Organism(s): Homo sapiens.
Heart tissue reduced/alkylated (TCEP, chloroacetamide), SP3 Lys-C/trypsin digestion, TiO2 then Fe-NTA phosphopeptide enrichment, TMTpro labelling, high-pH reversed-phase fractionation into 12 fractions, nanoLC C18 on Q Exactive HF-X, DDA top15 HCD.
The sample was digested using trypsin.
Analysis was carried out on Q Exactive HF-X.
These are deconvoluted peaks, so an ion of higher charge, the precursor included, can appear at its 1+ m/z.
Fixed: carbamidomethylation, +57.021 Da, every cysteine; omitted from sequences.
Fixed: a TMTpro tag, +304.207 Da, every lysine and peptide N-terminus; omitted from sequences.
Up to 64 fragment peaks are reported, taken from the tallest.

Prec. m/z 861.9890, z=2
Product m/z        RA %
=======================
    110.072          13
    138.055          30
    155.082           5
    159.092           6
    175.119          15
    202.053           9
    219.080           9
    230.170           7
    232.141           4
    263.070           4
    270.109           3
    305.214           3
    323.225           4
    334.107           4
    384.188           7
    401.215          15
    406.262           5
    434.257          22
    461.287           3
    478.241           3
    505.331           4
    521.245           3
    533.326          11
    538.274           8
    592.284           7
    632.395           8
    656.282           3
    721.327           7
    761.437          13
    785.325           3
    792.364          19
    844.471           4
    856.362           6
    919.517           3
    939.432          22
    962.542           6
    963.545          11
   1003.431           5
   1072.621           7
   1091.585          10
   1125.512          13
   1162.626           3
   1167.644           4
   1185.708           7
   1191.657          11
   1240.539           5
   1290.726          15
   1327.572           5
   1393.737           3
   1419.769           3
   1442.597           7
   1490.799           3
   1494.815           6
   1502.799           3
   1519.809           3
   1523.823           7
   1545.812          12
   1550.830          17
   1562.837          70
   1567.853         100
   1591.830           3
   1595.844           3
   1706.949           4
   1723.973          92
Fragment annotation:
| m/z | ion |
|---|---|
| 175.12 | y1 |
| 401.22 | y3 |
| 538.27 | y4 |
| 962.54 | y8 |
| 1091.59 | y9 |
| 434.26 | b1 |
| 533.33 | b2 |
| 632.40 | b3 |
| 761.44 | b4 |
| 1072.62 | b7 |
| 1185.71 | b8 |
| 384.19 | y3-NH3 |
| 521.25 | y4-NH3 |
| 844.47 | b5-H2O |
| 406.26 | a1 |
| 505.33 | a2 |
| 461.29 | internal-PLLH |
| 110.07 | imm(H) |
| 305.21 | intact tag |
Possible peptides:
* EVVETPLLHPER (0.99)
Molecular formula: C71[13C]7H128N18[15N]2O23; Calculated mass: 1721.9637 Da; Mass error: -0.1 ppm; Intensity explained: 22%; From protein: 26S proteasome regulatory subunit 7 (PSMC2, P35998)